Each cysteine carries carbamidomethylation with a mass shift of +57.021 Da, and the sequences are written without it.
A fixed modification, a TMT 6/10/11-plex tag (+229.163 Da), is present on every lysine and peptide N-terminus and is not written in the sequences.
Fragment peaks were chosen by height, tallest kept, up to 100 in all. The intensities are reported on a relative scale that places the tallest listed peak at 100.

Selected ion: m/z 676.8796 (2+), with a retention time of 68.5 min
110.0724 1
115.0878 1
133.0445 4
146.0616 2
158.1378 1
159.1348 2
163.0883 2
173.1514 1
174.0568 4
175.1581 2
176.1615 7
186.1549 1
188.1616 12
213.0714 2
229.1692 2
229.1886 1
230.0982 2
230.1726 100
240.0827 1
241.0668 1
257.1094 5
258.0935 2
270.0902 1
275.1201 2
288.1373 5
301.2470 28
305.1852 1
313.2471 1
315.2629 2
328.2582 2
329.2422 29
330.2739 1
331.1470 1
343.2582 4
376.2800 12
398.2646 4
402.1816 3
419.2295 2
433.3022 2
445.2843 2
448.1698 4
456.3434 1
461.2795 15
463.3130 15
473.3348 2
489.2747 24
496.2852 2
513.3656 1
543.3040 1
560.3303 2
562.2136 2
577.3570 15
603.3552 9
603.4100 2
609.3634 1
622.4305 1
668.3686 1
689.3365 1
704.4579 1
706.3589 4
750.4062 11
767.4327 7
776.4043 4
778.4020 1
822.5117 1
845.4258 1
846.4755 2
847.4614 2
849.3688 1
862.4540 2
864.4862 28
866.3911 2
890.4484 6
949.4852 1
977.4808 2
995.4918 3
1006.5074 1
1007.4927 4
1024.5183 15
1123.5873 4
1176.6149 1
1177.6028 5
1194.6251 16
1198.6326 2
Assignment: VCPW[+3.9949]NSK (0.90)
Chemical formula: C54[13C]8H99N13[15N]2O16S
Error: +9.0 ppm
Matched intensity: 71%
Bonds covered: 6 of 6
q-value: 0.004
Interpreted peaks: 376.2800 (y1); 463.3130 (y2); 577.3570 (y3); 767.4327 (y4); 864.4862 (y5); 1024.5183 (y6); 329.2422 (b1); 489.2747 (b2); 776.4043 (b4); 890.4484 (b5); 977.4808 (b6); 560.3303 (y3-NH3); 750.4062 (y4-NH3); 846.4755 (y5-H2O); 847.4614 (y5-NH3); 1006.5074 (y6-H2O); 1007.4927 (y6-NH3); 301.2470 (a1); 461.2795 (a2); 862.4540 (a5); 949.4852 (a6); 668.3686 (parent-NH3++); 230.0982 (internal CP-CO); 258.0935 (internal CP); 288.1373 (internal PW[+3.9949]); 402.1816 (internal PW[+3.9949]N); 448.1698 (internal CPW[+3.9949]); 562.2136 (internal CPW[+3.9949]N); 133.0445 (immonium C(cam)); 230.1726 (intact tag)

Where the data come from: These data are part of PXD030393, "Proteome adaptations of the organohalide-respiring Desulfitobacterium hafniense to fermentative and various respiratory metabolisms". The biological material was derived from Desulfitobacterium hafniense DCB-2. Experimental condition: strain: DCB-2; material: cells; extract: OFF-Gel peptide fraction; fraction: 12. For digestion, trypsin was used. For these measurements the instrument was Orbitrap Fusion Lumos and fragmentation was done by HCD.